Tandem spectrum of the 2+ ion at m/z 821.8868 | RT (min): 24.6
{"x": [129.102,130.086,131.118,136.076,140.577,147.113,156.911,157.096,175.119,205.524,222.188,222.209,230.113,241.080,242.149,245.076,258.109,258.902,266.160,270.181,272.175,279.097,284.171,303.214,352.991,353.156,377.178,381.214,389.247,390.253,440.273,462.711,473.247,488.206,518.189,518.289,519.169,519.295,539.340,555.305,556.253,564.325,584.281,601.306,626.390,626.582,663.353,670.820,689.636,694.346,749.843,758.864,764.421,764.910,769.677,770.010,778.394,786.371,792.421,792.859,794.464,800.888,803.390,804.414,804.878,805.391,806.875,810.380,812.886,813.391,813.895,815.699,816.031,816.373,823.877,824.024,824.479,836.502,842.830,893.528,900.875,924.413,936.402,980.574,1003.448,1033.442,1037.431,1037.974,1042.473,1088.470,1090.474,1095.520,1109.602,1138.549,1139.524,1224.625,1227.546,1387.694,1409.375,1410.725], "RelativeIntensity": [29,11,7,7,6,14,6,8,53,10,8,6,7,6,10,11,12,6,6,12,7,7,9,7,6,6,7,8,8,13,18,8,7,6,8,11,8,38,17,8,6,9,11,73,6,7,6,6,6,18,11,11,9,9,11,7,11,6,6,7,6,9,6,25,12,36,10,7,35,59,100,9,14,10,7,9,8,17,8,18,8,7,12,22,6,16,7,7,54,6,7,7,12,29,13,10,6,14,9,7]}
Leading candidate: SSQGQPWRDQGPGSR, 0.90
Mods: none | Precursor error: -1.1 ppm | Source protein: Constitutive coactivator of peroxisome proliferator-activated receptor gamma (FAM120B, Q96EK7) | Species: Homo sapiens | Order not shown by the fragments: S1-Q3, G4-Q5, P6-D9, P12-S14
Identified fragments: y1 (175.119); y5 (473.247); b5 (488.206); y6-NH3 (584.281); y6 (601.306); y12^2 (670.820); precursor-H2O^2 (812.886); precursor-H2O^2 isotope (813.391); precursor-H2O^2 2nd isotope (813.895); b9 (1042.473); y10-NH3 (1138.549); b11 (1227.546)

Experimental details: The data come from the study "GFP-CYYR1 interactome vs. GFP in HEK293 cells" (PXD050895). The specimen is from Homo sapiens. The sample: strain: HEK293; material: cell lysate; extract: GFP-Trap affinity pull-down. The enzyme used for digestion was trypsin. Run on Q Exactive HF-X, fragmented with HCD.